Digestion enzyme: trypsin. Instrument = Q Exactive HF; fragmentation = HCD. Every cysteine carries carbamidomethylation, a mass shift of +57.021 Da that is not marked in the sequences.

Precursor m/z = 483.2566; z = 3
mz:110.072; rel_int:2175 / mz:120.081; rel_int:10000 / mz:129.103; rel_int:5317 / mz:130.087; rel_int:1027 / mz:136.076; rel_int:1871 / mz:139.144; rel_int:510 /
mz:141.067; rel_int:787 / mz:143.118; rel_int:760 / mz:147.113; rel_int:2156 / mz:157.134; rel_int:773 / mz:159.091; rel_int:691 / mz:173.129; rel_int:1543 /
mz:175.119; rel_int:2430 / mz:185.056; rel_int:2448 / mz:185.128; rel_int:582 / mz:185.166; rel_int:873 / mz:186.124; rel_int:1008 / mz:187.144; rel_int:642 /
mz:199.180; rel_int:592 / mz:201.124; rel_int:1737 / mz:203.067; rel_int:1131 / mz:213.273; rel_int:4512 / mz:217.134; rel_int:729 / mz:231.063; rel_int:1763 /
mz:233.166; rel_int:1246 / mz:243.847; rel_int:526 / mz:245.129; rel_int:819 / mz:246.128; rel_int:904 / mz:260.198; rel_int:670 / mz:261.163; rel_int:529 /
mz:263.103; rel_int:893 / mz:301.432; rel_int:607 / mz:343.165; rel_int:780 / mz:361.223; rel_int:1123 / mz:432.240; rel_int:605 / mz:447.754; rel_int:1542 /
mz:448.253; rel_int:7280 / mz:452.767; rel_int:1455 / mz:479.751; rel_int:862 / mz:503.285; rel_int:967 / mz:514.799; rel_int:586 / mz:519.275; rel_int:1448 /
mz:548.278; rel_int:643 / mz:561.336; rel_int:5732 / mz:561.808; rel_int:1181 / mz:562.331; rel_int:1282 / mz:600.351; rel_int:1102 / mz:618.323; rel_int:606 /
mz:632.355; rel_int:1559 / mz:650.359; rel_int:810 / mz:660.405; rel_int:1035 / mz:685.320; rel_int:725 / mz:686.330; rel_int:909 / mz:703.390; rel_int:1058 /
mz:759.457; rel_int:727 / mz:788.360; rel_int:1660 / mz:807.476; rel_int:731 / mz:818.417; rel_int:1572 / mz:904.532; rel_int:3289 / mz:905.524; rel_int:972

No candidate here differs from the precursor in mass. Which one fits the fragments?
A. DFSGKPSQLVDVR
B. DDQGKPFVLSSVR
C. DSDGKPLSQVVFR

B; DDQGKPFVLSSVR. A count of matched b and y ions gives 2 for A, 10 for B and 2 for C.

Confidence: confident, 99%
Assignments: imm F 120.08, LS-CO internal 173.13, y(1) 175.12, GK internal 186.12, LS internal 201.12, a(2) 203.07, PF-CO internal 217.13, b(2) 231.06, PF internal 245.13, y(3) 361.22, y(4) 448.25, y(8)++ 452.77, y(5) 561.34, y(11)-H2O++ 600.35, y(6) 660.41, b(7) 788.36, y(7) 807.48, y(8) 904.53